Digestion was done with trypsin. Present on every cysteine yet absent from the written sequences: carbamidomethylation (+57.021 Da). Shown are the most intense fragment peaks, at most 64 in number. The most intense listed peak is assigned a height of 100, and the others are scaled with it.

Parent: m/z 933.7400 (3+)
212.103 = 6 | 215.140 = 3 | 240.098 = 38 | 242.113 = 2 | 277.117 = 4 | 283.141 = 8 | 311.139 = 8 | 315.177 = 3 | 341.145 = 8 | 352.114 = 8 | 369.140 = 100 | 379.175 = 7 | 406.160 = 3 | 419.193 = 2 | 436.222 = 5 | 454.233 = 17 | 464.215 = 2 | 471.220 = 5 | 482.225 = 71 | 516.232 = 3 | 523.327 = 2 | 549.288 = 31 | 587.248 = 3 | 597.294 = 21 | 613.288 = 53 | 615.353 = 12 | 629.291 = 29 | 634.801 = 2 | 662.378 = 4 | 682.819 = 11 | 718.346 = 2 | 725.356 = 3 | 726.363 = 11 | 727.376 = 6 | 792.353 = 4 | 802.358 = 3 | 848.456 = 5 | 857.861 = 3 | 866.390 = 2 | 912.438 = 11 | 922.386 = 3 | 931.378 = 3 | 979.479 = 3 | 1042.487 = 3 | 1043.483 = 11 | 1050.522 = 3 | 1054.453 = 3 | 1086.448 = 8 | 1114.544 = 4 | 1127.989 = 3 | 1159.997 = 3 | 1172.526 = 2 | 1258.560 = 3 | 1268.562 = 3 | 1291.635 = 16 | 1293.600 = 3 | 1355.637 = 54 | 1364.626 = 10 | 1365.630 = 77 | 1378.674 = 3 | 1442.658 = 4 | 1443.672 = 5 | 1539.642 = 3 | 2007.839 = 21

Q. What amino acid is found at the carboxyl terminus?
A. Arginine (R)

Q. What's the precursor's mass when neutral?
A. 2798.198 Da, calculated as (m/z − 1.00728) × 3.

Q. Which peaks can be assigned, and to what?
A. 379.18 y3 +GM[Oxidation]R, 516.23 y4 +H, 613.29 y5 +P, 726.36 y6 +L, 912.44 y7 +W, 1043.48 y8 +M, 1114.54 y9 +A, 1258.56 y11 +GS, 1355.64 y12 +P, 1442.66 y13 +S, 866.39 y15++ +EC, 2007.84 y17 +FE, 240.10 b2 +[Gln->pyro-Glu]-QQ, 369.14 b3 +E, 482.23 b4 +L, 629.29 b5 +F, 792.35 b6 +Y, 315.18 y3-CH4SO, 549.29 y5-CH4SO, 1050.52 y9-CH4SO, 1291.64 y12-CH4SO, 857.86 y15-NH3++, 352.11 b3-NH3, 464.22 b4-H2O, 922.39 b7-NH3, 212.10 a2, 341.15 a3, 242.11 int. SPG, 277.12 int. FE, 283.14 int. FY-CO, 311.14 int. FY, 406.16 int. FEE, 587.25 int. FYFE, 1443.67 y13 iso1

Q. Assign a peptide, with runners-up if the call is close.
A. {"[Gln->pyro-Glu]-QQELFYFEECSPGSAMWLPHGM[Oxidation]R": "99%"}

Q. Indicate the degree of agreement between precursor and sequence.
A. Calculated m/z 933.7382 implies an error of +1.9 ppm.

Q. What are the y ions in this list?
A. y3, y4, y5, y6, y7, y8, y9, y11, y12, y13, y15 and y17.

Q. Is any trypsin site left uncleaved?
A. Zero.